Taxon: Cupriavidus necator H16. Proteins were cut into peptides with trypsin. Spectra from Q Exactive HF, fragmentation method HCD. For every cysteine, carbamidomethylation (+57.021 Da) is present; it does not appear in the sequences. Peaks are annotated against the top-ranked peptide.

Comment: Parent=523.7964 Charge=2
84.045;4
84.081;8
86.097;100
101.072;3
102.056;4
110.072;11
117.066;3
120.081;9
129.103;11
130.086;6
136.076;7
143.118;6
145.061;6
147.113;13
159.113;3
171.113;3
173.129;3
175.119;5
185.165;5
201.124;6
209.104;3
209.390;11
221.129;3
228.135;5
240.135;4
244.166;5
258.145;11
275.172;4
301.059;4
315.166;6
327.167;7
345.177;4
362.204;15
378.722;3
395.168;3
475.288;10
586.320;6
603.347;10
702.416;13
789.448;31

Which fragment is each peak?
Imm-Q-NH3 at 84.05 | Imm-K-NH3 at 84.08 | Imm-L/I at 86.10 | Imm-Q at 101.07 | a2 at 117.07 | y1-H2O at 129.10 | y1-NH3 at 130.09 | int. GL-CO at 143.12 | b2 at 145.06 | y1 at 147.11 | int. GL at 171.11 | int. LS-CO at 173.13 | int. LS at 201.12 | int. VQ at 228.14 | b3-H2O at 240.14 | b3 at 258.15 | y2 at 275.17 | int. SVQ at 315.17 | b4-H2O at 327.17 | b4 at 345.18 | y3 at 362.20 | y4 at 475.29 | y5-NH3 at 586.32 | y5 at 603.35 | y6 at 702.42 | y7 at 789.45

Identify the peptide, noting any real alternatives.
SGLSVQISQK [near certain]

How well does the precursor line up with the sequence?
Taking 523.7957 as the calculated m/z, the error equals +1.4 ppm.

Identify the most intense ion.
The ion observed at m/z 86.097 is Imm-L/I. It represents the immonium ion of leucine or isoleucine.

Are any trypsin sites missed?
No, none.

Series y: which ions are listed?
y1, y2, y3, y4, y5, y6 and y7.